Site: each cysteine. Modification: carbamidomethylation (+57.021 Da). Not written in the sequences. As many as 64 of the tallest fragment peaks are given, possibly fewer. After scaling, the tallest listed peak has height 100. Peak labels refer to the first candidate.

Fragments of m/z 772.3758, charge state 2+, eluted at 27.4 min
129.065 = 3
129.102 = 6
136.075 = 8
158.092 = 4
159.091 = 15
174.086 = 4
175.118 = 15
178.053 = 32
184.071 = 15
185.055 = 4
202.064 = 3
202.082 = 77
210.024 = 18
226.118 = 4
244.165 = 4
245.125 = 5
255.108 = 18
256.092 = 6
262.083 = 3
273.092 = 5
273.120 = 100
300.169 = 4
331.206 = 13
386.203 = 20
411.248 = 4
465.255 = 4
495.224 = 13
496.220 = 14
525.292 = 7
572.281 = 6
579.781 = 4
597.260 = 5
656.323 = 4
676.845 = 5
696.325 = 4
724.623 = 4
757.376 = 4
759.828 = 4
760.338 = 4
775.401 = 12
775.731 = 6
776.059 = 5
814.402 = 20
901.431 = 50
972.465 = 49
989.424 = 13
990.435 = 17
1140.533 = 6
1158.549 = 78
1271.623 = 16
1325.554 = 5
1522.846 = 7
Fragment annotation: 175.118 y1; 331.206 y3; 525.292 y5; 656.323 y6; 757.376 y7; 814.402 y8; 901.431 y9; 972.465 y10; 1158.549 y11; 579.781 y11^2; 1271.623 y12; 202.082 b2; 273.120 b3; 386.203 b4; 572.281 b5; 158.092 y1-17; 1140.533 y11-18; 184.071 b2-18; 185.055 b2-17; 255.108 b3-18; 256.092 b3-17; 174.086 a2; 245.125 a3; 300.169 int IW; 159.091 imm(W)
Peptide: NSAIWASGTMGHGVR
Probability: 0.99
Competing matches: -
Modifications: none
Elemental formula: C65H102N22O20S
Theoretical neutral mass: 1542.7361 Da
Precursor error: +0.6 ppm
Intensity explained: 72%
Cleavages seen: 11 of 14
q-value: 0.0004
Precursor neutral mass: 1542.737 Da

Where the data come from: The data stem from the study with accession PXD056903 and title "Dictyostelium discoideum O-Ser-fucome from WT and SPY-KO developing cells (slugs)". Source species: Dictyostelium discoideum. Sample conditions: strain: AX3; genotype: wild type; treatment: immunoprecipitation with anti-O-Ser-fucose antibody; extract: anti-FOS immunoprecipitate. Digestion: trypsin. The spectra come from Q Exactive Plus, and fragmentation was by HCD.